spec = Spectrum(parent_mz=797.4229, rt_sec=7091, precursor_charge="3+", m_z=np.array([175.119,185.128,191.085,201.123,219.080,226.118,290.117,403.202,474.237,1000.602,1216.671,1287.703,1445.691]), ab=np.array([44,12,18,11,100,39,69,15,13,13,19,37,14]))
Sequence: M[Oxidation]AALAPQGFSLATDVAEWLVKR, 0.90
Modifications: oxidation on M1 | Elemental formula: C108H172N28O31S | Precursor error: +0.2 ppm | Cleavages seen: 8 of 21 | Protein match: Argininosuccinate lyase (argH, A0AAD3X464) | Position in protein: 367-388 | Neutral mass: 2389.247 Da | Order not fixed by the main ion series: M1-A2, P6-L11, T13-D14, V15-K21
Annotation: 175.12 [y_1], 185.13 [AL internal], 191.09 [a_2], 201.12 [SL internal], 219.08 [b_2], 226.12 [b_3-CH4SO], 290.12 [b_3], 403.20 [b_4], 474.24 [b_5], 1000.60 [y_8], 1216.67 [y_10], 1287.70 [y_11]

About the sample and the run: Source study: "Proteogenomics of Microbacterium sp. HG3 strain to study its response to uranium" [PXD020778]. Species of origin: Microbacterium sp. Experimental condition: strain: HG3. Enzyme: trypsin. What were the spectra measured on? Q Exactive HF.